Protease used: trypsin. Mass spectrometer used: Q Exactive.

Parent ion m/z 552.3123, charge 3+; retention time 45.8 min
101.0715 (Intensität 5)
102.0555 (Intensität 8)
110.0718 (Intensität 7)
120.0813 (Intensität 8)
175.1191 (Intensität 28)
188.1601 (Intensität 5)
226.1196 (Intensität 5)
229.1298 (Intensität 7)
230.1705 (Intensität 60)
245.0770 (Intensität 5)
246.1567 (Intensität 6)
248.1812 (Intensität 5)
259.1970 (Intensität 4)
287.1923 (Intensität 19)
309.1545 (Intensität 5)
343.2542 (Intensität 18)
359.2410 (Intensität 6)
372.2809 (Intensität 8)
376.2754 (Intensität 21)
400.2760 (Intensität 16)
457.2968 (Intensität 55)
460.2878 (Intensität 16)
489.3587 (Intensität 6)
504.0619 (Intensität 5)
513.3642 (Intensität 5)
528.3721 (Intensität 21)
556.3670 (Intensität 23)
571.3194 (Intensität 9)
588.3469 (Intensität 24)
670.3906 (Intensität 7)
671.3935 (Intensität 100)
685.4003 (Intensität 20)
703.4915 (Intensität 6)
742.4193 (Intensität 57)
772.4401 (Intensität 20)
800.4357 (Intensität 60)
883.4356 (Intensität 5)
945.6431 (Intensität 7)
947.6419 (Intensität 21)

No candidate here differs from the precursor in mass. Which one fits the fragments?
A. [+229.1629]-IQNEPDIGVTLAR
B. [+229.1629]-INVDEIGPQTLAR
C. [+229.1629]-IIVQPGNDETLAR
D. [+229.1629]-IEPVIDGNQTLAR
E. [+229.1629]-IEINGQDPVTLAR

B. b and y ions that find a matching peak: 5 for A, 12 for B, 5 for C, 6 for D and 5 for E.

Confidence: secure, 99%
Peak annotations: y1 at 175.1191 | y2 at 246.1567 | y3 at 359.2410 | y4 at 460.2878 | y5 at 588.3469 | y6 at 685.4003 | y7 at 742.4193 | b1 at 343.2542 | b2 at 457.2968 | b3 at 556.3670 | b4 at 671.3935 | b5 at 800.4357 | y2-17 at 229.1298 | y5-17 at 571.3194 | a3 at 528.3721 | a5 at 772.4401 | internal PQ at 226.1196 | internal DE at 245.0770 | Q immonium at 101.0715 | E immonium at 102.0555 | whole tag at 230.1705